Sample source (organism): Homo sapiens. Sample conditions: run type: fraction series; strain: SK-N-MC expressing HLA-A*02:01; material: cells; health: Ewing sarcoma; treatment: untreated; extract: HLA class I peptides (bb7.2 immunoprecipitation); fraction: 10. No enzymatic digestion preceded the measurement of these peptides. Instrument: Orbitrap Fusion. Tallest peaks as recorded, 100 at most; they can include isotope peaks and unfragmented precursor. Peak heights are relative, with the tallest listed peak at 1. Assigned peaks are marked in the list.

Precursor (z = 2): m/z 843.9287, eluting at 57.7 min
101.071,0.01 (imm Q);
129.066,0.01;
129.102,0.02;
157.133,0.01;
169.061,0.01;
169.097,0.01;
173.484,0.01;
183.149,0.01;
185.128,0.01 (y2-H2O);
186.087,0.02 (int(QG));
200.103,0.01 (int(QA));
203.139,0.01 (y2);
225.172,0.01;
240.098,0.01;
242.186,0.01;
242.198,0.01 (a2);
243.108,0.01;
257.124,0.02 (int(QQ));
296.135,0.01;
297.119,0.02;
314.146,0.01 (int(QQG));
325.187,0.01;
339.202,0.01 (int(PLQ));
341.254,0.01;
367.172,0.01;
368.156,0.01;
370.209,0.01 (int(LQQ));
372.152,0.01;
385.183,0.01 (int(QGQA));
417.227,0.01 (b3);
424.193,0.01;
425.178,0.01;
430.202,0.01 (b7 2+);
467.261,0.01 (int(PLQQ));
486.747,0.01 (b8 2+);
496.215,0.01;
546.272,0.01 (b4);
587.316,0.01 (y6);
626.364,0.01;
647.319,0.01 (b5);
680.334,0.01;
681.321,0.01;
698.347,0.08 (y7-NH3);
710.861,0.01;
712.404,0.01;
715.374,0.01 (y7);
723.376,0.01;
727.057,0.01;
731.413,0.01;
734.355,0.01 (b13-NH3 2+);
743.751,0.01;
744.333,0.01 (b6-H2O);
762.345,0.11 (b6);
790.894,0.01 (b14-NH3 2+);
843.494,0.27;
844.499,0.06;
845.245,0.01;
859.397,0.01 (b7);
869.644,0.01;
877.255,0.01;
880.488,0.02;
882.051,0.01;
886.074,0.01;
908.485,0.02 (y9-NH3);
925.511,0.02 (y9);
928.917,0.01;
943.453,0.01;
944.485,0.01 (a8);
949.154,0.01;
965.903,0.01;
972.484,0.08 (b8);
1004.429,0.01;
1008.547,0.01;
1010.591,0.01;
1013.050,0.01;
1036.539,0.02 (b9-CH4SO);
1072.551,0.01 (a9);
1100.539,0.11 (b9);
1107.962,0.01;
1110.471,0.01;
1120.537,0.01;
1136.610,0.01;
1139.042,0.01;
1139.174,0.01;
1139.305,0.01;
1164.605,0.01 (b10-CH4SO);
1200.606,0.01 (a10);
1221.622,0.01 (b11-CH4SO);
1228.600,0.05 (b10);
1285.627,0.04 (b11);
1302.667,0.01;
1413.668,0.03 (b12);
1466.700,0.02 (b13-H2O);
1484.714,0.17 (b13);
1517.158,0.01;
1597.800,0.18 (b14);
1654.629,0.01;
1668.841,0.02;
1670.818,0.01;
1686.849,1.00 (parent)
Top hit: RIM(+15.99)ETDPLQQGQALA
Probability correct: 99%
Modifications: oxidation on M3 | Elemental formula: C70H119N21O25S | Theoretical neutral mass: 1685.8407 Da | Error: +1.3 ppm | Intensity explained: 76% | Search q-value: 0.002 | Protein match: Guanine nucleotide-binding protein-like 3-like protein (GNL3L, Q9NVN8) | Species: Homo sapiens | Measured neutral mass: 1685.843 Da | Stretches of unproven order: R1-M3